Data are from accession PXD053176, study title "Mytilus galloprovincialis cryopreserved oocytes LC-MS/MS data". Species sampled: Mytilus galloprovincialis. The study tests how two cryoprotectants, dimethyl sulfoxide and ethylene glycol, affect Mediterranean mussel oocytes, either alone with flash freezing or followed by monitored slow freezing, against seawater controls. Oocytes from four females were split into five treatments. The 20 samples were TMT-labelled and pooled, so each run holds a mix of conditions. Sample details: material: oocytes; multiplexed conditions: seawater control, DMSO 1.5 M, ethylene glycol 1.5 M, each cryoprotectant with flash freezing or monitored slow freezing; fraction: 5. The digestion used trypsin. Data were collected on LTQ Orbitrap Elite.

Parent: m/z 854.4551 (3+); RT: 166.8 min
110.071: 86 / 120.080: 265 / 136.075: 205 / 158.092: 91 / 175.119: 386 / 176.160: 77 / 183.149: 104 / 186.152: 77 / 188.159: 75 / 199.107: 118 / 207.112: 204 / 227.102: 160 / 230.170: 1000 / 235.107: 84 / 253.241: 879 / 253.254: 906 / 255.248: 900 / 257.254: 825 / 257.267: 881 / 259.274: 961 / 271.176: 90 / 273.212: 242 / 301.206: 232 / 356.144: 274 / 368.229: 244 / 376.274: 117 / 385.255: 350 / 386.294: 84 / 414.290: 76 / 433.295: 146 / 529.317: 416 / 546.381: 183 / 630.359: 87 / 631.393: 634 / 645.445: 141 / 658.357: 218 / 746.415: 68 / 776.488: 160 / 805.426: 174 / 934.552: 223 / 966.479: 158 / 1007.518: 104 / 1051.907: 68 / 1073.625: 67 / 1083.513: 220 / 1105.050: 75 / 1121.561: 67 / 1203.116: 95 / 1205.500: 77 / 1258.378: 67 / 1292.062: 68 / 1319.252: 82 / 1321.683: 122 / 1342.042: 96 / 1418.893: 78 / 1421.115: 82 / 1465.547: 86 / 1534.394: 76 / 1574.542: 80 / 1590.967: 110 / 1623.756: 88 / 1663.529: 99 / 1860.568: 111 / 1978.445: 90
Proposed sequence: [+229.1629]-ALDEFYDK[+229.1629]NFNDFVPLR
Estimated confidence: very high
Modifications: a TMT 6/10/11-plex tag on the N-terminus and a TMT 6/10/11-plex tag on K8 | Molecular formula: C114[13C]8H179N25[15N]2O33 | Calculated mass: 2560.3368 Da | Error: +2.6 ppm | Explained intensity: 36%
Peak labels: 120.08 -> imm. F | 136.08 -> imm. Y | 158.09 -> y1-NH3 | 175.12 -> y1 | 230.17 -> cleaved tag | 271.18 -> y2-NH3 | 273.21 -> a1 | 301.21 -> b1 | 368.23 -> y3-NH3 | 385.26 -> y3 | 386.29 -> a2 | 414.29 -> b2 | 529.32 -> b3 | 630.36 -> a4 | 631.39 -> y5 | 658.36 -> b4 | 746.42 -> y6 | 805.43 -> b5 | 1007.52 -> y8 | 1083.51 -> b7 | 1121.56 -> y9